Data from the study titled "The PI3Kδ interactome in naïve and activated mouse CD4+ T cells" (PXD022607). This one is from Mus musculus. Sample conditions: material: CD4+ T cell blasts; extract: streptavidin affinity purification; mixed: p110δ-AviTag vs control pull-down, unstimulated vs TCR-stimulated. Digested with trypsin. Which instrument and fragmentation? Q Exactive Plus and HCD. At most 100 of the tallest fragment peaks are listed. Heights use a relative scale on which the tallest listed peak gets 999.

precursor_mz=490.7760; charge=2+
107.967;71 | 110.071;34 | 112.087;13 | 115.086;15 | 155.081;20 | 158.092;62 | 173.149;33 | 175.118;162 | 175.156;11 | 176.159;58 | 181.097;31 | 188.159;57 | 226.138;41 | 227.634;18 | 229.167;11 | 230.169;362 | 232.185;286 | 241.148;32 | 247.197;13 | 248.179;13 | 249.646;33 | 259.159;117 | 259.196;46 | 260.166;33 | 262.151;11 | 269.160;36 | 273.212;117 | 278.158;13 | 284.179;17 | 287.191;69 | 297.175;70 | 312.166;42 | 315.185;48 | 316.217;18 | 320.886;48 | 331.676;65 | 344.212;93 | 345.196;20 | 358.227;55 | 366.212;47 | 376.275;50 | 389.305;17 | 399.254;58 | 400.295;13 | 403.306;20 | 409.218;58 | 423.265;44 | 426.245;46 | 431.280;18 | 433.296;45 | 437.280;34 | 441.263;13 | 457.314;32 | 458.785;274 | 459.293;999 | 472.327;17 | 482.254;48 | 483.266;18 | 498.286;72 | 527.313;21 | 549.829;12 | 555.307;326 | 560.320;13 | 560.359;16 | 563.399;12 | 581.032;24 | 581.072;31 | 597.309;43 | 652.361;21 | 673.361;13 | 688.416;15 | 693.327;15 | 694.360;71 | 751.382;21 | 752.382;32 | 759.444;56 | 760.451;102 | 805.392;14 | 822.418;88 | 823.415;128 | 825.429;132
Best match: [TMT6plex]-GPGGGPPGR
Confidence: 0.99
PTMs: a TMT 6/10/11-plex tag on the N-terminus | Molecular formula: C39[13C]4H70N13[15N]O12 | Calculated monoisotopic mass: 979.5402 Da | Precursor mass error: -2.8 ppm | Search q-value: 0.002 | From protein: RNA binding motif protein 6 (Rbm6, S4R1W5) | Taxon: Mus musculus | Residues the ladder does not order: P7-G8
Fragment assignments: {"112.087": "imm(R-NH3)", "158.092": "y1-NH3+", "175.118": "y1+", "230.169": "whole tag", "259.196": "a1+", "287.191": "b1+", "312.166": "y3-NH3+", "409.218": "y4-NH3+", "426.245": "y4+", "441.263": "b3+", "483.266": "y5+", "498.286": "b4+", "527.313": "a5+", "555.307": "b5+", "597.309": "y7+", "652.361": "b6+", "694.360": "y8+"}